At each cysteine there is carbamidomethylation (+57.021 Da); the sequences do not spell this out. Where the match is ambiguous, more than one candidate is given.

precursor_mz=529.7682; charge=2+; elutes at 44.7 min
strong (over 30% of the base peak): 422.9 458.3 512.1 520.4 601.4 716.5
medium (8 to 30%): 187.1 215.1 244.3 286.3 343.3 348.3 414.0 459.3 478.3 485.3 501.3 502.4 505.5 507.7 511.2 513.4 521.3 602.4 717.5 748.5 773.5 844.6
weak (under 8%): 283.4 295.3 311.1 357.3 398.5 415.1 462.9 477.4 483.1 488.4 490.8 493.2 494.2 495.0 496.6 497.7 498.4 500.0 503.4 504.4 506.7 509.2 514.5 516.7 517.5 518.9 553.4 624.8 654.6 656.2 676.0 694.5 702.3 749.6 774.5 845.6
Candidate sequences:
1) DVQDPFAPR[+14.0157]	confident
Calculated mass: 1057.5193 Da; Error: +2.4 ppm; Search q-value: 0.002; Neutral mass: 1057.522 Da
Labelled peaks: a2 187.1; b2 215.1; y2 286.3; b3 343.3; y3 357.3; y7-H2O++ 414.0; y7++ 422.9; b4 458.3; b4 isotope 459.3; precursor-H2O++ 520.4; y5 601.4; y5 isotope 602.4; y6 716.5; y6 isotope 717.5; b7 773.5; b7 isotope 774.5; y7 844.6; y7 isotope 845.6

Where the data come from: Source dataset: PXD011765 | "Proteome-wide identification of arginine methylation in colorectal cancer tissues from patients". The sample analysed here came from Homo sapiens. Sample conditions: material: colon tumour tissue, pooled from 10 patients; clinical group: colorectal cancer stage II and III. enzyme=trypsin. Recorded with CID fragmentation (instrument: LTQ Orbitrap Velos). Fragment masses are of low resolution, good to about 0.5 m/z.